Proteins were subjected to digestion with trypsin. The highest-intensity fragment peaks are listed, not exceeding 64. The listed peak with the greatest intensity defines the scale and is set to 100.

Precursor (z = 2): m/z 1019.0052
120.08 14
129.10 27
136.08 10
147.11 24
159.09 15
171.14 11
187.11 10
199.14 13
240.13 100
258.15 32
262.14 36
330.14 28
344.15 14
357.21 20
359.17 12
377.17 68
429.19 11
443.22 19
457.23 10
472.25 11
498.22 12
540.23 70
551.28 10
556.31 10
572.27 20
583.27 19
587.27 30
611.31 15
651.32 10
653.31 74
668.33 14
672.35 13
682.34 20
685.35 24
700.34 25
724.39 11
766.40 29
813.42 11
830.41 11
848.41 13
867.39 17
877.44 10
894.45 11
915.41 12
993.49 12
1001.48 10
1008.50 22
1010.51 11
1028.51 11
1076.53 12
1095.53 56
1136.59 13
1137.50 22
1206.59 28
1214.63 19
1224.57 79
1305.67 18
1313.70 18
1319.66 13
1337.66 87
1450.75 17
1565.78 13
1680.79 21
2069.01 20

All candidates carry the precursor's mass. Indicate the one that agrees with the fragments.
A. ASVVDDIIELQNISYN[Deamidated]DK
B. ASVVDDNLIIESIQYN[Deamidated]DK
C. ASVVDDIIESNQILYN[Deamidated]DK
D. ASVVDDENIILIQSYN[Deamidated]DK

The answer is C, ASVVDDIIESNQILYN[Deamidated]DK. Matched fragment ions of the b and y series: 15 for A, 10 for B, 19 for C and 10 for D.

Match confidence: 0.99
Peak labels: 136.08 imm. Y; 240.13 b3-18; 258.15 b3; 262.14 y2; 344.15 internal-DDI; 357.21 b4; 377.17 y3; 457.23 internal-DDII; 472.25 b5; 540.23 y4; 587.27 b6; 653.31 y5; 672.35 a7; 682.34 b7-18; 700.34 b7; 766.40 y6; 813.42 b8; 877.44 y7-17; 894.45 y7; 1008.50 y8; 1095.53 y9; 1224.57 y10; 1319.66 y11-18; 1337.66 y11; 1450.75 y12; 1565.78 y13; 1680.79 y14